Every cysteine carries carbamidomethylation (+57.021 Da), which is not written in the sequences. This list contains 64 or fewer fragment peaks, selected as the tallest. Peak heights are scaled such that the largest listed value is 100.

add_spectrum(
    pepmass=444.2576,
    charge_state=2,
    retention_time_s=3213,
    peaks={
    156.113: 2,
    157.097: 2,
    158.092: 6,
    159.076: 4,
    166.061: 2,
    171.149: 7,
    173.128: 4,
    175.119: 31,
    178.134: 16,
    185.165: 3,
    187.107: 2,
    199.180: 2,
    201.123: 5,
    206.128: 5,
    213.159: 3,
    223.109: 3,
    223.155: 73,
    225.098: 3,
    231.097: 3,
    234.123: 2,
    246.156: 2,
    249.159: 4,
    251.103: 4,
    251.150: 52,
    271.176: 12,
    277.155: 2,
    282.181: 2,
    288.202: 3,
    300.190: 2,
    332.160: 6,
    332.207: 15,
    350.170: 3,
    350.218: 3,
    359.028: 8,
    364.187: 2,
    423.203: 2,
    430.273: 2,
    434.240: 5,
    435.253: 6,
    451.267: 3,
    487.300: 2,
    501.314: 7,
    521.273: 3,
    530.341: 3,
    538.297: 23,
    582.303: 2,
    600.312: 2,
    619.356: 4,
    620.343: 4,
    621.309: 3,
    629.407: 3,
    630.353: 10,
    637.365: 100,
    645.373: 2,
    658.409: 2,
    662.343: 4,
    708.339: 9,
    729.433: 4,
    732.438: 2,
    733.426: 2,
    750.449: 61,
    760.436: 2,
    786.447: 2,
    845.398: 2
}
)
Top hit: HLVSYIR - tentative, 50%; HLVSYLR - tentative, 50%
Mass alone cannot separate the I and L versions.
Peak identities under the best match: y1 +R (175.119); y2 +I (288.202); y3 +Y (451.267); y4 +S (538.297); y5 +V (637.365); y6 +L (750.449); b2 +HL (251.150); b3 +V (350.218); b5 +SY (600.312); y1-NH3 (158.092); y2-NH3 (271.176); y3-NH3 (434.240); y4-NH3 (521.273); y5-H2O (619.356); y5-NH3 (620.343); y6-H2O (732.438); y6-NH3 (733.426); b3-H2O (332.207); b5-H2O (582.303); a2 (223.155); parent-H2O^2 (435.253); int LV-CO (185.165); int VS (187.107); int LV (213.159); int SY-CO (223.109); int YI-CO (249.159); int SY (251.103); int YI (277.155); int LVS-H2O (282.181); int LVS (300.190); int VSY-H2O (332.160); int VSY (350.170); int SYI (364.187)

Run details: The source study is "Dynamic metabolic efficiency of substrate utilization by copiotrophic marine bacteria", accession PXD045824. Organisms in this study: Alteromonas macleodii and Ruegeria pomeroyi DSS-3. Conditions of this sample: strain: DSS-3; material: cells; medium: acetate. Proteolysis: trypsin. The instrument in this experiment was Orbitrap Fusion.